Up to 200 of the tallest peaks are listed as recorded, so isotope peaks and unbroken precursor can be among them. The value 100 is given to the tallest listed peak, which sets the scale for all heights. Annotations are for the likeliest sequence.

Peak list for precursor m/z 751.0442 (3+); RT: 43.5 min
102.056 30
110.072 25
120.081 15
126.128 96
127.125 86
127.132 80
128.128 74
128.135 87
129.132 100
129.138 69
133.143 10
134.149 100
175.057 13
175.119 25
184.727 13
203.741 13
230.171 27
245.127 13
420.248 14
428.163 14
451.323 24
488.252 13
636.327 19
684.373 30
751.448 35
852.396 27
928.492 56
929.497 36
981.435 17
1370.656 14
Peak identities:
- y1, 175.119
- y4, 488.252
- y6, 684.373
- y8, 928.492
- b1, 420.248
- b3, 636.327
- b5, 852.396
- b6, 981.435
- imm. E, 102.056
- imm. F, 120.081
- reporter ion, 126.128
- reporter ion, 127.125
- reporter ion, 127.132
- reporter ion, 128.128
- reporter ion, 128.135
- reporter ion, 129.132
- reporter ion, 129.138
- reporter ion, 133.143
- reporter ion, 134.149
- y8 iso1, 929.497
Top candidate: (tmtpro)-DTDSEEQTLPFPVPSER (0.99)
Modified residues: a TMTpro tag on the N-terminus; Formula: C91[13C]7H152N22[15N]2O36; Share of listed intensity explained: 84%; Bonds covered: 8 of 16; Taxon: Mus musculus; Precursor neutral mass: 2250.111 Da

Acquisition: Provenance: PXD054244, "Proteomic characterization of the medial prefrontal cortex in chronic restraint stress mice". The biological source of the sample is Mus musculus. Recorded for this sample: material: medial prefrontal cortex. The sample was digested using trypsin. MS used: Orbitrap Fusion Lumos.